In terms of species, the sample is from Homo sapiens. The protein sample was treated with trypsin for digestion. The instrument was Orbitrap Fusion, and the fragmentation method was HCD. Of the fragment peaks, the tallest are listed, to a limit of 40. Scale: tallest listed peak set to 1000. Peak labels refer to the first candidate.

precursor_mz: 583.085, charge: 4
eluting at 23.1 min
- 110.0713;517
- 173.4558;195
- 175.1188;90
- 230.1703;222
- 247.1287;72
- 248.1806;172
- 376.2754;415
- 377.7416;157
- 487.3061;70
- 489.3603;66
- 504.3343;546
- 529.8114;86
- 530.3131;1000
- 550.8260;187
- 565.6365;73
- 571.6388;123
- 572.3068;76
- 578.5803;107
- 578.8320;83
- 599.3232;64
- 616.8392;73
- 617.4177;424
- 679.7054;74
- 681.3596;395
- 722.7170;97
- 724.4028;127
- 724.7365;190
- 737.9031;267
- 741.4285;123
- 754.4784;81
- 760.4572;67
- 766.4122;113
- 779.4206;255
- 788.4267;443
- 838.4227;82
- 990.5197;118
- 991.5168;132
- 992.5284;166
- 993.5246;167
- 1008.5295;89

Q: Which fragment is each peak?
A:
376.28	y1 +K[TMT6plex]
504.33	y2 +Q
617.42	y3 +L
754.48	y4 +H
377.74	y4^2+
616.84	b6^2+
681.36	b7^2+ +E
737.90	b8^2+ +L
788.43	b9^2+ +T
571.64	b10^3+ +H
487.31	y2-NH3
779.42	b9-H2O^2+
578.58	precursor-H2O^4+
578.83	precursor-NH3^4+
110.07	Imm-H
230.17	tag ion

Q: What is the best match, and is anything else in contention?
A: [TMT6plex]-C[Carbamidomethyl]K[TMT6plex]QVEEELTHLQK[TMT6plex]
Estimated confidence: confident, 99%

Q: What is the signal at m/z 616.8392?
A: The peak at m/z 616.8392 is assigned to b6^2+, which represents the first 6 residues (CKQVEE), charge 2+.

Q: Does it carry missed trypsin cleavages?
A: 1 altogether: after K2.

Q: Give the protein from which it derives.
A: Isoform 2 of Tropomyosin alpha-4 chain (TPM4, P67936-2), residues 36 to 48.